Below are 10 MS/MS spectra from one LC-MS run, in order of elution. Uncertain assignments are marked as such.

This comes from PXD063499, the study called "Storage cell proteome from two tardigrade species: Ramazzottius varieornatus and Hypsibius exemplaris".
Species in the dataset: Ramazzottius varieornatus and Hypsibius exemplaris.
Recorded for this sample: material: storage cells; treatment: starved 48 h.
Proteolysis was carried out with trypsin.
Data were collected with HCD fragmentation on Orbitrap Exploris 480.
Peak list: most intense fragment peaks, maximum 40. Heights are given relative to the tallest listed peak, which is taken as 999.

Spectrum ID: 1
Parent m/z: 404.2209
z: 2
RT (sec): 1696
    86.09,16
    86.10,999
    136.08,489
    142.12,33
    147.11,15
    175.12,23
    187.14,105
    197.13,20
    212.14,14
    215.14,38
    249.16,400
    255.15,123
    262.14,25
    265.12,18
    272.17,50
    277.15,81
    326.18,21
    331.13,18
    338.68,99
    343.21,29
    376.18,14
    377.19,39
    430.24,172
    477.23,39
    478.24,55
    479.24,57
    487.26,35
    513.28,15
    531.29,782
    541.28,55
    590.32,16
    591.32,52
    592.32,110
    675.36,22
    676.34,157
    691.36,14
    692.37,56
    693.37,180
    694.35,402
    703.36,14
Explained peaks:
- 175.12: y1 +R
- 272.17: y2 +P
- 343.21: y3 +A
- 430.24: y4 +S
- 531.29: y5 +T
- 694.35: y6 +Y
- 277.15: b2 +IY
- 255.15: y2-17
- 326.18: y3-17
- 513.28: y5-18
- 676.34: y6-18
- 338.68: y6-18^2
- 249.16: a2
- 265.12: internal YT
- 86.10: Imm-L/I
- 136.08: Imm-Y
Ranking: {"IYTSAPR": "very strong"}
Modified residues: none; Matched intensity: 79%; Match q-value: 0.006

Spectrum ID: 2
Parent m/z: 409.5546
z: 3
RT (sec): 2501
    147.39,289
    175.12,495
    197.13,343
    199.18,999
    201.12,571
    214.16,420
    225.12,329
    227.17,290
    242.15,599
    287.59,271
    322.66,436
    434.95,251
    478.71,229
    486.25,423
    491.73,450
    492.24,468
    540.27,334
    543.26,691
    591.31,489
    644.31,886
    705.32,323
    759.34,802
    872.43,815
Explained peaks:
- 175.12: y1 +R
- 486.25: y4 +SSH
- 543.26: y5 +G
- 644.31: y6 +T
- 322.66: y6^2
- 759.34: y7 +D
- 872.43: y8 +L
- 227.17: b2 +IL
- 491.73: y9-18^2
- 492.24: y9-17^2
- 199.18: a2
- 214.16: internal LQ-28
- 242.15: internal LQ
Ranking: {"ILQLDTGSSHR": "very strong"}
Modified residues: none; Matched intensity: 69%; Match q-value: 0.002

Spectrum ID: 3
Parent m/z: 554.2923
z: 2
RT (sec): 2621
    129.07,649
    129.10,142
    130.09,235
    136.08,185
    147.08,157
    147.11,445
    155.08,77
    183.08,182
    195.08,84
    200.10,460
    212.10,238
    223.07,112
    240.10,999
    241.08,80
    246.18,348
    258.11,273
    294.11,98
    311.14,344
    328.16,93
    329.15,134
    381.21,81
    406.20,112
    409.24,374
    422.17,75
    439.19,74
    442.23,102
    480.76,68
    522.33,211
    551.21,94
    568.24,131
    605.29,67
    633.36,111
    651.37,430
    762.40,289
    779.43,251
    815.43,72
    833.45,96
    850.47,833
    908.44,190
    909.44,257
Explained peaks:
- 147.11: y1 +K
- 246.18: y2 +V
- 409.24: y3 +Y
- 522.33: y4 +L
- 651.37: y5 +E
- 779.43: y6 +Q
- 850.47: y7 +A
- 258.11: b2 +EQ
- 329.15: b3 +A
- 129.10: y1-18
- 130.09: y1-17
- 633.36: y5-18
- 762.40: y6-17
- 381.21: y6-18^2
- 833.45: y7-17
- 480.76: y8-18^2
- 240.10: b2-18
- 241.08: b2-17
- 311.14: b3-18
- 439.19: b4-18
- 568.24: b5-18
- 200.10: internal QA
- 328.16: internal QAQ
- 442.23: internal AQEL
- 136.08: Imm-Y
Ranking: {"EQAQELYVK": "strong"}
Modified residues: none; Matched intensity: 73%; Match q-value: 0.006

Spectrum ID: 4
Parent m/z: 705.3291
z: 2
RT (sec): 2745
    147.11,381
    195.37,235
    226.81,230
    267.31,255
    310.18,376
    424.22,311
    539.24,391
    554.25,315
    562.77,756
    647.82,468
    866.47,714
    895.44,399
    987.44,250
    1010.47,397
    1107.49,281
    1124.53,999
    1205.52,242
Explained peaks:
- 147.11: y1 +K
- 310.18: y2 +Y
- 424.22: y3 +N
- 539.24: y4 +D
- 895.44: y7 +DKI
- 1010.47: y8 +D
- 1124.53: y9 +N
- 562.77: y9^2
- 647.82: y11^2 +GI
- 1107.49: y9-17
- 554.25: y9-17^2
Ranking: {"DGINDDKIDNYK": "strong"}
Modified residues: none; Matched intensity: 72%

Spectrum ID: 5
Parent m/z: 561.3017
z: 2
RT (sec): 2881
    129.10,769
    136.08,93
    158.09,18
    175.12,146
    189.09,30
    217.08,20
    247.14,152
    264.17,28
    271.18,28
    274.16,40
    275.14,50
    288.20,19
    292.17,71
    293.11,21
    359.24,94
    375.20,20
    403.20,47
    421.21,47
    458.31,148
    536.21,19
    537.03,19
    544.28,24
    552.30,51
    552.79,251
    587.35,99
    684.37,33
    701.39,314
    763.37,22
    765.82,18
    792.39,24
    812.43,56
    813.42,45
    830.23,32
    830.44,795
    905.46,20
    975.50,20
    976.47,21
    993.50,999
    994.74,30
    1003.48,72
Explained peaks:
- 175.12: y1 +R
- 359.24: y3 +LA
- 701.39: y6 +LDN
- 830.44: y7 +E
- 993.50: y8 +Y
- 292.17: b2 +KY
- 421.21: b3 +E
- 763.37: b6 +LDN
- 158.09: y1-17
- 684.37: y6-17
- 812.43: y7-18
- 813.42: y7-17
- 975.50: y8-18
- 976.47: y8-17
- 274.16: b2-18
- 275.14: b2-17
- 403.20: b3-18
- 264.17: a2
- 552.30: precursor-18^2
- 552.79: precursor-17^2
- 293.11: internal YE
- 136.08: Imm-Y
Ranking: {"KYELDNLAR": "moderate"}

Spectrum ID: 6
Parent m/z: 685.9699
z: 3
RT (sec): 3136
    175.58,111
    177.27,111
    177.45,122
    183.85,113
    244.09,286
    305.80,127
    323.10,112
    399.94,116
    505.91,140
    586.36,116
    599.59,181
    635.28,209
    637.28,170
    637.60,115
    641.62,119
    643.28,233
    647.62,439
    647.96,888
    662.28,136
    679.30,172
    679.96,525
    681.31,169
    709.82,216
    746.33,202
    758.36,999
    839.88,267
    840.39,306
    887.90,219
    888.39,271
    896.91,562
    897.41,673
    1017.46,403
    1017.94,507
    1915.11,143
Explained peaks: nothing assigned
Ranking: no confident match

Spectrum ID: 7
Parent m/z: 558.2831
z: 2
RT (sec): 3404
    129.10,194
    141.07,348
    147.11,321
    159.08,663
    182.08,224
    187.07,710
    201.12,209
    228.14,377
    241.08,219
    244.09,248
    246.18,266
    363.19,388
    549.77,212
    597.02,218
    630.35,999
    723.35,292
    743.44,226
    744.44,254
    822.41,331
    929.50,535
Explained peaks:
- 147.11: y1 +K
- 363.19: y3 +TD
- 630.35: y6 +PGI
- 743.44: y7 +L
- 929.50: y9 +GE
- 187.07: b2 +GE
- 244.09: b3 +G
- 129.10: y1-18
- 159.08: a2
- 549.77: precursor-17^2
Ranking: {"GEGELPGITDK": "strong"}
Modified residues: none; Matched intensity: 62%; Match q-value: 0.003

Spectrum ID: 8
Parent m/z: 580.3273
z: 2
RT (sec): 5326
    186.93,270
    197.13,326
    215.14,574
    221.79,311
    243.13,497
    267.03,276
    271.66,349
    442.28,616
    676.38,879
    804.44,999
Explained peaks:
- 442.28: y4
- 676.38: y6 +SF
- 804.44: y7 +Q
- 243.13: b2 +EL
- 215.14: a2
Ranking: {"ELLQSFGPLR": "strong"}
Modified residues: none; Matched intensity: 70%; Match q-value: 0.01

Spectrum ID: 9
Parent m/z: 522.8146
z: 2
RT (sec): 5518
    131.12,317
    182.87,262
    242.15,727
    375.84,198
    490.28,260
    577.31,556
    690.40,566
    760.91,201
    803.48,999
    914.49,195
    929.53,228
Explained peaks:
- 490.28: y4
- 577.31: y5 +S
- 690.40: y6 +L
- 803.48: y7 +L
- 242.15: b2 +LQ
Ranking: {"LQLLSPFAR": "strong"}
Modified residues: none; Matched intensity: 69%; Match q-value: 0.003

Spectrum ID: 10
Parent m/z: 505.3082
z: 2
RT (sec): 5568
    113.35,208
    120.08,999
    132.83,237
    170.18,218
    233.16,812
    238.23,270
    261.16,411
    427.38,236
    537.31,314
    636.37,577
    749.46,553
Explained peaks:
- 537.31: y4
- 749.46: y6 +LV
- 261.16: b2 +LF
- 636.37: b5 +LVY
- 233.16: a2
- 120.08: Imm-F
Ranking: {"LFLVYNLK": "moderate"}